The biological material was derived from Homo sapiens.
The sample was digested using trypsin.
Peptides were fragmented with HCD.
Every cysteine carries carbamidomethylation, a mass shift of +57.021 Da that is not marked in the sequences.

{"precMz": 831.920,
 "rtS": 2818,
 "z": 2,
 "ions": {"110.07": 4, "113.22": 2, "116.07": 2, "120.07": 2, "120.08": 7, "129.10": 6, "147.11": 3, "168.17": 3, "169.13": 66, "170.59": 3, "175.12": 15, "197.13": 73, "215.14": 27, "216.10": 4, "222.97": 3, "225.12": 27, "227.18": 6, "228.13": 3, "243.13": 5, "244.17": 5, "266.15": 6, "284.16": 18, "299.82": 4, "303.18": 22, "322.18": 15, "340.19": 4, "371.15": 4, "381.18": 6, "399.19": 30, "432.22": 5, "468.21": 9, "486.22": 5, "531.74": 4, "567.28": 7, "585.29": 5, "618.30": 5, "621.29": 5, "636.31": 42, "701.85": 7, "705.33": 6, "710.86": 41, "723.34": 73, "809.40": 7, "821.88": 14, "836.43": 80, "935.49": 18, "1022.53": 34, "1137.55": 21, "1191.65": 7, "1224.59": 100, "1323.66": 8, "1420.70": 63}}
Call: (ac)-SLPVSDSVLSGFEQR - very high
Calculated monoisotopic mass: 1661.8261 Da; Protein match: Complement component C8 gamma chain (C8G, P07360); Species: Homo sapiens
Peak assignments:
mz,ion
1224.59,y11
836.43,y7
197.13,internal-PV
723.34,y6
169.13,internal-PV-CO
1420.70,y13
636.31,y5
710.86,y13(2+)
1022.53,y9
399.19,internal-PVSD
215.14,a2
225.12,b2-H2O
303.18,y2
1137.55,y10
935.49,y8
284.16,internal-PVS
322.18,b3-H2O
175.12,y1
1323.66,y12
809.40,b8-H2O
701.85,y13-H2O(2+)
120.08,F immonium
266.15,internal-PVS-H2O
705.33,y6-H2O
486.22,internal-PVSDS
432.22,y3
243.13,b2
618.30,y5-H2O
340.19,b3